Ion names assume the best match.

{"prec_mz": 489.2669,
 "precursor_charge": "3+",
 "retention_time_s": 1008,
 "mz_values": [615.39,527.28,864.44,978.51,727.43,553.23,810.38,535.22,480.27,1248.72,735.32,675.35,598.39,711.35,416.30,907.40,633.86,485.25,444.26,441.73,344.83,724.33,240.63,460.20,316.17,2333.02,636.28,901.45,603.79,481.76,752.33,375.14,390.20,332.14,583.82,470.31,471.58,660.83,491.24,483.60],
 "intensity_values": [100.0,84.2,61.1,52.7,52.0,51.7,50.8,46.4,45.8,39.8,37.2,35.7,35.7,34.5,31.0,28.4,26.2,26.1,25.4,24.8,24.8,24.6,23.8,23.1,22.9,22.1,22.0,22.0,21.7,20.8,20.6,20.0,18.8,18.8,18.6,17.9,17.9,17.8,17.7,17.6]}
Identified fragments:
- y3 +LKR, 416.30
- y5 +QA, 615.39
- b5, 553.23
- b7 +QA, 752.33
- y4-NH3, 470.31
- b5-H2O, 535.22
- b6-H2O++, 332.14
- b7-NH3, 735.32
- parent-NH3+++, 483.60
Proposed peptides:
1) QATHDQAVQALKR [90%]
Elemental formula: C61H104N22O20
Explained intensity: 26%
Bonds covered: 4 of 12
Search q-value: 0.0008
Source protein: Beta-2-syntrophin (SNTB2, Q13425)
Organism: Homo sapiens
Precursor neutral mass: 1464.779 Da

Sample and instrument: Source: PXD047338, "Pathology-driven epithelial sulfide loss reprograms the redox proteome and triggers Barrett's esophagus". Biological source: Homo sapiens. Experimental condition: material: esophageal biopsy. Protease for the digest: trypsin. The instrument in this experiment was timsTOF Pro 2.